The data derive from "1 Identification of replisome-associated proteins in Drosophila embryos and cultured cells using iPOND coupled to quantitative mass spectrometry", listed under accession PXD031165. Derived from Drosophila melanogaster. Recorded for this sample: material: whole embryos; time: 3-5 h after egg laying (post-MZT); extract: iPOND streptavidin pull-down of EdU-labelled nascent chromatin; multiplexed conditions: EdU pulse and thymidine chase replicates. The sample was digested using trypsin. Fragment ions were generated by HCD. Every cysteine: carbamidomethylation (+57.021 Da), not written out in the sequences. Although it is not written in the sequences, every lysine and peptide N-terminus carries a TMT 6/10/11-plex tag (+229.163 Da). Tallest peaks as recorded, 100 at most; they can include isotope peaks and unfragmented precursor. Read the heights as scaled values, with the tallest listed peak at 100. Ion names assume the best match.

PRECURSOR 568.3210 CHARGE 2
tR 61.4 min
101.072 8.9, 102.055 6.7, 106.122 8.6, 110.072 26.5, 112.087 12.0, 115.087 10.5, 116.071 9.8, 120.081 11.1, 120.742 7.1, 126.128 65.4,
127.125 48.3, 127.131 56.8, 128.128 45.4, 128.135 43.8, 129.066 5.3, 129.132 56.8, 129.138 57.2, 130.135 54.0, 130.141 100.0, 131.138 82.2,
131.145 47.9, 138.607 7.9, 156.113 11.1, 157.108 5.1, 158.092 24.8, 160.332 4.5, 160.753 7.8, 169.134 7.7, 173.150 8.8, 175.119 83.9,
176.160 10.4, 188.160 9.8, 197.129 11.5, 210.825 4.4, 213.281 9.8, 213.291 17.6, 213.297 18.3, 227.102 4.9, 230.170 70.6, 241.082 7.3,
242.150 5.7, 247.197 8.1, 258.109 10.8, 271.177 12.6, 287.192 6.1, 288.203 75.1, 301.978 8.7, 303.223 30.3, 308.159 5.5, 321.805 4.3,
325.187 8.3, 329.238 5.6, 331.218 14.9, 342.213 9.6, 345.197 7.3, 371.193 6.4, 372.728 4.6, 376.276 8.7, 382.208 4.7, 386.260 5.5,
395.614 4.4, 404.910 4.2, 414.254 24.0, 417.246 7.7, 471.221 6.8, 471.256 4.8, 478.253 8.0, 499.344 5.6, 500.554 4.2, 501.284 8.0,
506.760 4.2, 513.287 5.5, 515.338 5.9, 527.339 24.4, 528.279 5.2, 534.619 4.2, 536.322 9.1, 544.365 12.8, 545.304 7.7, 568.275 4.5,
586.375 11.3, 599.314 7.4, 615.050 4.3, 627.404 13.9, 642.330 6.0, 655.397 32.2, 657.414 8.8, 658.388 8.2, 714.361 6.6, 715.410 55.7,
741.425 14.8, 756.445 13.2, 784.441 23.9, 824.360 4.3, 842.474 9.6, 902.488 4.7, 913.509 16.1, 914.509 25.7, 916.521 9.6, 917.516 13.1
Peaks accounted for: 130.141 tag reporter; 175.119 y1; 131.138 tag reporter; 288.203 y2; 230.170 tag ion; 126.128 tag reporter; 129.138 tag reporter; 127.131 tag reporter; 129.132 tag reporter; 130.135 tag reporter; 127.125 tag reporter; 131.145 tag reporter; 128.128 tag reporter; 128.135 tag reporter; 655.397 b4-CH4SO; 303.223 a1; 158.092 y1-NH3; 527.339 b3-CH4SO; 414.254 b2-CH4SO; 784.441 b5-CH4SO; 331.218 b1; 741.425 y6-CH4SO; 271.177 y2-NH3; 112.087 imm R-NH3; 536.322 parent-CH4SO++; 101.072 imm Q; 658.388 y5; 478.253 b2; 417.246 y3; 545.304 y4; 102.055 imm E; 371.193 internal LQE; 528.279 y4-NH3; 157.108 y1-H2O
Suggested sequence: TM(+15.99)LQEIR
Match confidence: almost certain
Mass error: +0.4 ppm | Intensity explained: 66% | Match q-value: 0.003 | From protein: GEO06356p1 (Uev1A, Q9VRL1) | Species: Drosophila melanogaster | Neutral mass: 1134.627 Da | Stretches of unproven order: none